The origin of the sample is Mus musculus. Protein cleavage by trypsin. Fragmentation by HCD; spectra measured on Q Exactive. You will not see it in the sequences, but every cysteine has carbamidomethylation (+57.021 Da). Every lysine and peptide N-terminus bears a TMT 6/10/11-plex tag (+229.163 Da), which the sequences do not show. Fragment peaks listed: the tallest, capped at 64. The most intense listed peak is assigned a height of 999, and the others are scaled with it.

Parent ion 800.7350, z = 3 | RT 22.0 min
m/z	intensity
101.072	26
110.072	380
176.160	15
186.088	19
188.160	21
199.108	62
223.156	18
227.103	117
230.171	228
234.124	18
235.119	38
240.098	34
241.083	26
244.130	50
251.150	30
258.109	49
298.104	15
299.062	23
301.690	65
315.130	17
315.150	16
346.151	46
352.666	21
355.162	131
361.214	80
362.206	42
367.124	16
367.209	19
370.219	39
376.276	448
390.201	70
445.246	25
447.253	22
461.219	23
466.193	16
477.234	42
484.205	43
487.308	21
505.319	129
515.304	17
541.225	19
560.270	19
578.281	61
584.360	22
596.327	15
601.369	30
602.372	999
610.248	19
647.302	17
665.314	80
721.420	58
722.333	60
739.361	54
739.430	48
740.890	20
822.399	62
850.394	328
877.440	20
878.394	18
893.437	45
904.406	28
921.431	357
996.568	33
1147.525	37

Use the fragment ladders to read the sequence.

The precursor m/z of 800.7350 at charge 3+ translates to a neutral mass of 2399.183 Da.

y fragments, read from the C-terminus, starting with one water and one proton (19.018):
y1 376.276: +357.258 = K(+229.16)
y2 505.319: +129.043 = E
y3 602.372: +97.053 = P
y4 739.430: +137.058 = H
y 996.568: +257.138 = perhaps R + T (order unknown)
Gap between the last y ion and the whole peptide (MH+): 1403.62 = an unassigned stretch

Reading the b ions from the N-terminus, with a proton (1.007) as the start:
b1 390.201: +389.194 = C(+57.02) with the terminal +229.16
b2 477.234: +87.033 = S
b3 578.281: +101.047 = T
b4 665.314: +87.033 = S
b5 722.333: +57.019 = G
b6 850.394: +128.061 = Q
b7 921.431: +71.037 = A
b9 1147.525: +226.094 = perhaps E + P (order unknown)

Across the two ladders, b 1147.525 to the complement of y 996.568: 257.10 = perhaps A + W, or E + Q (order unknown)

From these steps alone: CSTSGQA[gap 226.094][gap 257.10][gap 257.138]HPEK.

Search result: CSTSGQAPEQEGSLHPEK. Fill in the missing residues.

226.094: PE, 226.095 by calculation
257.10: QE, 257.101 by calculation
257.138: GSL, 257.138 by calculation
Whole peptide: calculated 2399.179 Da, measured 2399.183.

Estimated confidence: confident
Assignments: {"y(1)": 376.28, "y(2)": 505.32, "y(3)": 602.37, "y(3)(2+)": 301.69, "y(4)": 739.43, "y(4)(2+)": 370.22, "y(7)": 996.57, "b(1)": 390.20, "b(2)": 477.23, "b(3)": 578.28, "b(4)": 665.31, "b(5)": 722.33, "b(6)": 850.39, "b(7)": 921.43, "b(9)": 1147.53, "y(2)-H2O": 487.31, "y(3)-H2O": 584.36, "y(4)-H2O": 721.42, "y(4)-H2O(2+)": 361.21, "b(3)-H2O": 560.27, "b(4)-H2O": 647.30, "b(7)-NH3": 904.41, "a(1)": 362.21, "a(6)": 822.40, "a(7)": 893.44, "GQ internal": 186.09, "PE-CO internal": 199.11, "LH-CO internal": 223.16, "PE internal": 227.10, "HP internal": 235.12, "EQ-H2O internal": 240.10, "LH internal": 251.15, "EQ internal": 258.11, "QEG internal": 315.13, "PEQ internal": 355.16, "PEQE internal": 484.21, "PEQEG internal": 541.23, "immonium Q": 101.07, "immonium H": 110.07, "whole tag": 230.17}